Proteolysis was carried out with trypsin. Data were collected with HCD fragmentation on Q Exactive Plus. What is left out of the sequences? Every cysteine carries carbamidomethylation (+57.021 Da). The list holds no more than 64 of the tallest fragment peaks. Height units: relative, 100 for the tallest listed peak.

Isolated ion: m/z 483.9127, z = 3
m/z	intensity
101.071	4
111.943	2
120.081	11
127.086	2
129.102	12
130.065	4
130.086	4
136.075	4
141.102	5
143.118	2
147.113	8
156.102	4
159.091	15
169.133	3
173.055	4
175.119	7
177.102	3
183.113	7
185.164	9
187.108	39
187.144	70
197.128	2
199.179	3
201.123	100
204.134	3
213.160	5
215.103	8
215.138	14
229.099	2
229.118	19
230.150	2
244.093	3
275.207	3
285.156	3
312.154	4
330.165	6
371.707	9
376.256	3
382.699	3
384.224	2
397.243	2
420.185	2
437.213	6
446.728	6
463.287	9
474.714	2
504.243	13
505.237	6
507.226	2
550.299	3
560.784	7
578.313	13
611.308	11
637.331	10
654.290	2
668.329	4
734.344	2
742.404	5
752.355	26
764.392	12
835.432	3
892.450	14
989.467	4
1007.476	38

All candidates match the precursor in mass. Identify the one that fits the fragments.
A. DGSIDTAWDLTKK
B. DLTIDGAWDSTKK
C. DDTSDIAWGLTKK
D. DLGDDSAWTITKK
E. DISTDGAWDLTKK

Answer B: DLTIDGAWDSTKK.

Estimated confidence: secure, 99%
Identified fragments: 147.113 -> y1 +K, 275.207 -> y2 +K, 376.256 -> y3 +T, 463.287 -> y4 +S, 578.313 -> y5 +D, 764.392 -> y6 +W, 382.699 -> y6++, 835.432 -> y7 +A, 892.450 -> y8 +G, 446.728 -> y8++, 1007.476 -> y9 +D, 504.243 -> y9++, 560.784 -> y10++ +I, 611.308 -> y11++ +T, 229.118 -> b2 +DL, 330.165 -> b3 +T, 129.102 -> y1-H2O, 130.086 -> y1-NH3, 989.467 -> y9-H2O, 312.154 -> b3-H2O, 668.329 -> b7-H2O, 201.123 -> a2, 173.055 -> int. DG, 187.144 -> int. LT-CO, 197.128 -> int. LT-H2O, 215.138 -> int. LT, 230.150 -> int. TK, 244.093 -> int. DGA, 159.091 -> imm(W)